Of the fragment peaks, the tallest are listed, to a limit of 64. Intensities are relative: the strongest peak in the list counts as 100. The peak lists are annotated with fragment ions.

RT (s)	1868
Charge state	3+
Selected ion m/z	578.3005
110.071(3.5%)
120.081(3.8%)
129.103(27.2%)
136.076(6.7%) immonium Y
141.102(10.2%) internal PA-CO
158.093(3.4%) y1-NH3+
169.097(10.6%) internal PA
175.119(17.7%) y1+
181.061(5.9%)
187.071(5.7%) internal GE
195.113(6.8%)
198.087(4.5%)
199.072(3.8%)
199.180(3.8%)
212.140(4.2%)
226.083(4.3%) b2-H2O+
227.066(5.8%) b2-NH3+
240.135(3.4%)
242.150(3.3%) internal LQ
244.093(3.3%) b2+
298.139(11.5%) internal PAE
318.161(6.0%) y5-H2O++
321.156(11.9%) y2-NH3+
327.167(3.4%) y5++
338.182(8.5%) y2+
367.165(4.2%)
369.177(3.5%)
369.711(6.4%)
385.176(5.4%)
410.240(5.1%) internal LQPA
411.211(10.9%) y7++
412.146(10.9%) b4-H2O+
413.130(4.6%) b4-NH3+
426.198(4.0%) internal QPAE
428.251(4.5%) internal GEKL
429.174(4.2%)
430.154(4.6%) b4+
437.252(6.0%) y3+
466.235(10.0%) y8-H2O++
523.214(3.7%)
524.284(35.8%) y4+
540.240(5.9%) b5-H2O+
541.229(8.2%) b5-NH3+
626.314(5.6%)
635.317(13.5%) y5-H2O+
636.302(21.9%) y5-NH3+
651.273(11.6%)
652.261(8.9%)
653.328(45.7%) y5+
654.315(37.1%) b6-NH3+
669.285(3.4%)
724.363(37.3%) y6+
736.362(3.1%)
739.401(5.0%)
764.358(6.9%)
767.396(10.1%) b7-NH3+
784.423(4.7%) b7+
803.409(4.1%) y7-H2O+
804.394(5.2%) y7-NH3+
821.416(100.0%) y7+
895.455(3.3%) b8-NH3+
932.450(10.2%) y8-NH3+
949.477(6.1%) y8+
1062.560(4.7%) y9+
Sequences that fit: {"QDGEKLLQPAESVYR": "99%"}
Theoretical neutral mass: 1731.8792 Da
Error: +0.3 ppm
Share of listed intensity explained: 79%
Bond coverage: 11 of 14

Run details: Conditions of this sample: run type: standard. Ions fragmented via HCD. The peptides are synthetic standards.